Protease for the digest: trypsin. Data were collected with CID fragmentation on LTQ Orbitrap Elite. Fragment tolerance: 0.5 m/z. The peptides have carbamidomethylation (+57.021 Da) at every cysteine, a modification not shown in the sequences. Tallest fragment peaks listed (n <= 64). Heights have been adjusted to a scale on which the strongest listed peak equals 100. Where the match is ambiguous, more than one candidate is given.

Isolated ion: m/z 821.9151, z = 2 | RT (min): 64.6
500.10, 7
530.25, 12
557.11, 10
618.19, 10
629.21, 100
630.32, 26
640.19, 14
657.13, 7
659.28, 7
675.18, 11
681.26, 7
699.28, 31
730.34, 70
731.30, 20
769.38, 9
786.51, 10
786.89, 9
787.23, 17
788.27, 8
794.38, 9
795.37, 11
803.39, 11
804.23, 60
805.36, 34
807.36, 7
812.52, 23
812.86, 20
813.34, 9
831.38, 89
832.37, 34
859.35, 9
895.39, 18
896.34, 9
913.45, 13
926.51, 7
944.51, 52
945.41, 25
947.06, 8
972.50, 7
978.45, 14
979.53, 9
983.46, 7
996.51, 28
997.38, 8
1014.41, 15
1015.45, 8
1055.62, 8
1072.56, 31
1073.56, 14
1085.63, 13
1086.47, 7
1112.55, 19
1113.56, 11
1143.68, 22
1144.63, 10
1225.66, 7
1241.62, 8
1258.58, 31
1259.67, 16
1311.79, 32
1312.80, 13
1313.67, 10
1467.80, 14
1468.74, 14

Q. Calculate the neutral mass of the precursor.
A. It comes to 1641.816 Da, via (m/z − 1.00728) × 2.

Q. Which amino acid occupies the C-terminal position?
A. Arginine [R].

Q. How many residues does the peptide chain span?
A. Number of residues: 15.

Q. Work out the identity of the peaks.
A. {"y5": 629.21, "y6 +T": 730.34, "y7 +T": 831.38, "y8 +L": 944.51, "y9 +Q": 1072.56, "y10 +A": 1143.68, "y11 +D": 1258.58, "b5": 500.10, "b7 +AQ": 699.28, "b8 +L": 812.52, "b9 +T": 913.45, "b10 +T": 1014.41, "y8-H2O": 926.51, "y9-NH3": 1055.62, "y11-NH3": 1241.62, "b7-H2O": 681.26, "b8-H2O": 794.38, "b8-NH3": 795.37, "b9-H2O": 895.39, "b10-H2O": 996.51, "parent-H2O++": 812.86, "y5 iso1": 630.32, "y6 iso1": 731.30, "y7 iso1": 832.37, "b9-H2O iso1": 896.34, "y8 iso1": 945.41, "b10 iso1": 1015.45, "y9 iso1": 1073.56, "y10 iso1": 1144.63, "y11 iso1": 1259.67}

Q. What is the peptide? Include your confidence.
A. IDGVDAQLTTPDELR
ID confidence: high, 99%

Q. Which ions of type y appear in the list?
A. y5, y6, y7, y8, y9, y10 and y11.